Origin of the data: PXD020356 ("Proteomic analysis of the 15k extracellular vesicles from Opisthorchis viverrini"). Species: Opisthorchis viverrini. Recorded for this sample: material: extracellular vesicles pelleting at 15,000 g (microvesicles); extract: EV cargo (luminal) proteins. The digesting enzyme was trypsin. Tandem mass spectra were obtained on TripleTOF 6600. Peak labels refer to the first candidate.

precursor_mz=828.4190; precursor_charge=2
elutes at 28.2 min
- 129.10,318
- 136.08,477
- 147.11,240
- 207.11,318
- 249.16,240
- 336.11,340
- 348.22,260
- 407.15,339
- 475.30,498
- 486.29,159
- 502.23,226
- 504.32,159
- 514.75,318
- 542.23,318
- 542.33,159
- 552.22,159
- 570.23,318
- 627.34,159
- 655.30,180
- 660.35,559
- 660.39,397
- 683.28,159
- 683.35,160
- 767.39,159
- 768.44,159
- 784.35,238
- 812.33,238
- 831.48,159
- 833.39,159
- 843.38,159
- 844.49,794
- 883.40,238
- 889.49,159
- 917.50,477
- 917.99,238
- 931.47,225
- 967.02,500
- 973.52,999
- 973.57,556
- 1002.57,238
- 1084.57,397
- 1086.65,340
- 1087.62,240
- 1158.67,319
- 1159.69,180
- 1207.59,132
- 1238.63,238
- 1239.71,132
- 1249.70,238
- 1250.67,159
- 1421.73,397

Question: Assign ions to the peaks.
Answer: y1 +K (147.11), y4 +SQL (475.30), y6 +NA (660.35), y8 +AL (844.49), y9 +E (973.52), y11 +YI (1249.70), y13 +GD (1421.73), b4 (407.15), b8 (883.40), y1-H2O (129.10), b5-H2O (552.22), a2 (207.11), immonium Y (136.08)

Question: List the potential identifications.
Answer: YAGDYIEALNASQLK [99%]

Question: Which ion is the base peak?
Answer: m/z 973.52 is labelled y9, which refers to the last 9 residues (EALNASQLK), charge 1+.